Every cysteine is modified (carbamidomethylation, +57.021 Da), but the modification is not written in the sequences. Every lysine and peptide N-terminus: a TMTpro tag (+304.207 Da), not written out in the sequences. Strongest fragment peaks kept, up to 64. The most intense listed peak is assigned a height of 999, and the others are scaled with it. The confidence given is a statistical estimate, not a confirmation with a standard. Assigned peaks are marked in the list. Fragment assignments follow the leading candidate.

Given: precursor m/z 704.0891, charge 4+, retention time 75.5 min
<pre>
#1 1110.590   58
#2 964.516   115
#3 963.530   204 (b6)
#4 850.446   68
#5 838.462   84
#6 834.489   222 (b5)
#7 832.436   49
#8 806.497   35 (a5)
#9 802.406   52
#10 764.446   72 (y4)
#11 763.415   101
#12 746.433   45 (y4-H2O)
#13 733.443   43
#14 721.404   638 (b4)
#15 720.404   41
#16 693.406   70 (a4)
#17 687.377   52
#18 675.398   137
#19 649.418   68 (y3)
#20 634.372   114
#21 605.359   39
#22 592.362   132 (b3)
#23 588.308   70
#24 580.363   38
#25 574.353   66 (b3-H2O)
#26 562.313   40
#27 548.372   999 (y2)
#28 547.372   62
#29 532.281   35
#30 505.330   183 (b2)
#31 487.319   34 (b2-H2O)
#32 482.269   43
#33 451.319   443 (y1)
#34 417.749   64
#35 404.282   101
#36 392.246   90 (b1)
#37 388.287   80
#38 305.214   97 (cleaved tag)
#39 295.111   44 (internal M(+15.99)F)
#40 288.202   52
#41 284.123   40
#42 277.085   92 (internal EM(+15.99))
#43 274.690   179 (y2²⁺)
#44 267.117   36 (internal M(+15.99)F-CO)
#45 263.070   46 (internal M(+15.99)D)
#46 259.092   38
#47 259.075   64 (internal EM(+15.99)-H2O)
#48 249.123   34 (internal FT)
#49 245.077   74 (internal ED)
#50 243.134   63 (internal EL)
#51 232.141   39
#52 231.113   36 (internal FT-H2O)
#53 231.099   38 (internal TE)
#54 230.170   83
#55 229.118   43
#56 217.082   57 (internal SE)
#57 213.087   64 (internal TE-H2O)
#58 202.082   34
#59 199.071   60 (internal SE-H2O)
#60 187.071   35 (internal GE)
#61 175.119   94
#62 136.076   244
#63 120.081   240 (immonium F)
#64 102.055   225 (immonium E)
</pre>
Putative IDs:
1) SLSELEM(+15.99)FTEDGENM(+15.99)DTPK, 0.99
PTMs: oxidation on M7 and oxidation on M15; Theoretical neutral mass: 2812.3280 Da

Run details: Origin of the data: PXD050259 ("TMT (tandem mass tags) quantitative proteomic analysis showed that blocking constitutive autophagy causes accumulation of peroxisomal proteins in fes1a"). Sample: Arabidopsis thaliana. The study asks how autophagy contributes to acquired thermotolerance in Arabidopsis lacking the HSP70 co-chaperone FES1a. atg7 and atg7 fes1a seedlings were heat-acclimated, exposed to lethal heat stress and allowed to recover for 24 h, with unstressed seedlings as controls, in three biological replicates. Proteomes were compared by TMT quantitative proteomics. Proteins were cut into peptides with trypsin. The fragmentation method was HCD, and the measurements were made on Q Exactive HF.